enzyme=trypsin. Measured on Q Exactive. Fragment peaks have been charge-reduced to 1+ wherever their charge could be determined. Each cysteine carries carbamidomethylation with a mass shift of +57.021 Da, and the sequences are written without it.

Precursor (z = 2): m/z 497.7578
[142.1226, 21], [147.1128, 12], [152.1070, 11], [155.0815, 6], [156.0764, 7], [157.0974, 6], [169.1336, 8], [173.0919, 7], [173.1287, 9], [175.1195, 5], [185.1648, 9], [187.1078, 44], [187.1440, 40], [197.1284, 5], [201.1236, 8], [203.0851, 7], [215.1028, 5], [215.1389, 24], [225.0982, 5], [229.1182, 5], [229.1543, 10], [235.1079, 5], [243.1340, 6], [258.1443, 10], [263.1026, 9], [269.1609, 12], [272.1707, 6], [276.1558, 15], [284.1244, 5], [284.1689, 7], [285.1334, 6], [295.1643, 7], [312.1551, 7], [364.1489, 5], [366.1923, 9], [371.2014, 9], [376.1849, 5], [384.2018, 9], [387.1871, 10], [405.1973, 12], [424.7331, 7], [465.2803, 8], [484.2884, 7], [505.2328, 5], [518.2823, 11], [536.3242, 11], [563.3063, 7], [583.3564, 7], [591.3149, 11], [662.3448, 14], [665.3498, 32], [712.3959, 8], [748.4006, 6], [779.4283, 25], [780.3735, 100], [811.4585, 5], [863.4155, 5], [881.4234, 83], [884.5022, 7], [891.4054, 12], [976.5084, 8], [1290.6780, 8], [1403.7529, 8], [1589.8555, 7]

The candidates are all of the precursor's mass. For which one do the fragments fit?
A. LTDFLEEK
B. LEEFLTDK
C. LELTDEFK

Select A (LTDFLEEK).

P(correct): 99%
Peak identities: y1 (147.1128), a2 (187.1440), b2-H2O (197.1284), b2 (215.1389), internal DF-CO (235.1079), internal LE (243.1340), y2-H2O (258.1443), internal DF (263.1026), y2 (276.1558), b3-H2O (312.1551), internal TDF (364.1489), internal DFL (376.1849), y3-H2O (387.1871), y3 (405.1973), internal DFLE (505.2328), y4 (518.2823), y5 (665.3498), y6 (780.3735), y7-H2O (863.4155), y7 (881.4234)